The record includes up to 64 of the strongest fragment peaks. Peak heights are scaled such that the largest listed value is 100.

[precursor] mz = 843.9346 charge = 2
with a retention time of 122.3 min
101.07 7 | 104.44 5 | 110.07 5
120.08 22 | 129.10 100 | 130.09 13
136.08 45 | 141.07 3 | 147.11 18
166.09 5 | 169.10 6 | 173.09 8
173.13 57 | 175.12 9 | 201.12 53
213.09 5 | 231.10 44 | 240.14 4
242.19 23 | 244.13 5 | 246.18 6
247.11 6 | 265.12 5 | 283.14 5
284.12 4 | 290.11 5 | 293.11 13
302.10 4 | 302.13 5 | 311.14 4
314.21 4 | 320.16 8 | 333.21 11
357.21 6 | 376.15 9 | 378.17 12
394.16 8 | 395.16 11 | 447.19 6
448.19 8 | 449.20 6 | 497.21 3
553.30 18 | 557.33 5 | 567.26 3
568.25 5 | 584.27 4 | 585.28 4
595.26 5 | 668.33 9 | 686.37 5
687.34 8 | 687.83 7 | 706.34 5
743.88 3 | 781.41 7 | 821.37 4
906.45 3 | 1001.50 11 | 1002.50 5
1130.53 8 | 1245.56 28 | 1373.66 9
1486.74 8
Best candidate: TVLKDEGYIDGYSVK
Estimated confidence: 0.99
Monoisotopic mass: 1685.8512 Da
Mass error: +2.0 ppm
Intensity explained: 62%
Bond coverage: 11 of 14
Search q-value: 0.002
Source protein: Small ribosomal subunit protein uS8 (rpsH, Q7WRA9)
Taxon: Bordetella bronchiseptica
Residues whose order the peaks leave open: T1-V2, G7-Y8, G11-Y12
Assigned peaks:
ion	m/z
y1	147.11
y2	246.18
y3	333.21
y5	553.30
y6	668.33
y7	781.41
y9	1001.50
y10	1130.53
y11	1245.56
y12	1373.66
y12 2+	687.34
y13	1486.74
y13 2+	743.88
b2	201.12
b3	314.21
b5	557.33
b6	686.37
b8	906.45
y1-H2O	129.10
y1-NH3	130.09
a2	173.13
internal LK	242.19
internal KD	244.13
internal DEG	302.10
internal LKD	357.21
imm. Y	136.08

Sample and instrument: Sample organism: Bordetella bronchiseptica. The study examines how Bordetella species cope with copper excess. Bacteria grown in Stainer-Scholte medium with or without 2 mM CuSO4 were analysed by shotgun proteomics of soluble and insoluble fractions to find copper-induced proteins. Sample details: material: cells; medium: Stainer-Scholte medium. The peptides result from digestion with trypsin. Measurements were performed with Q Exactive as the instrument.